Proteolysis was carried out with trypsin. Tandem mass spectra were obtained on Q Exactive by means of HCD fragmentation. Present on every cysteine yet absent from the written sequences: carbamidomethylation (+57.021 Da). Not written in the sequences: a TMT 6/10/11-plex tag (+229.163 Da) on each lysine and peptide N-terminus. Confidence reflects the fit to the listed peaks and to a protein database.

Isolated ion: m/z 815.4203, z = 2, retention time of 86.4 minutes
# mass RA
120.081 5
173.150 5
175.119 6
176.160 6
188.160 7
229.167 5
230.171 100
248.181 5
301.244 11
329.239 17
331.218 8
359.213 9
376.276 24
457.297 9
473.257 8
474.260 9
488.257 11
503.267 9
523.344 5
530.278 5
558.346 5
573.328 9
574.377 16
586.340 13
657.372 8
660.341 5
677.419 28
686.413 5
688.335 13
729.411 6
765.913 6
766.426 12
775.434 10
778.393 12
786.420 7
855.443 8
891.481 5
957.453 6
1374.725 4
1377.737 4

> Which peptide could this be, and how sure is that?
VQEAES[Phospho]PGFK
Assignment confidence: confident

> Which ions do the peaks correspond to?
120.081 (immonium F), 230.171 (intact tag), 301.244 (a1), 329.239 (b1), 376.276 (y1), 457.297 (b2), 523.344 (y2), 558.346 (a3), 586.340 (b3), 657.372 (b4), 677.419 (y4), 766.426 (precursor-98^2+), 786.420 (b5), 855.443 (b6-98)

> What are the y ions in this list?
y1, y2 and y4.

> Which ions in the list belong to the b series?
b1, b2, b3, b4 and b5.

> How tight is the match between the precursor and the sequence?
Calculated m/z 815.4181 implies an error of +2.7 ppm.

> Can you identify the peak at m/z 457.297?
At m/z 457.297: b2, corresponding to the first 2 residues (VQ), charge 1+.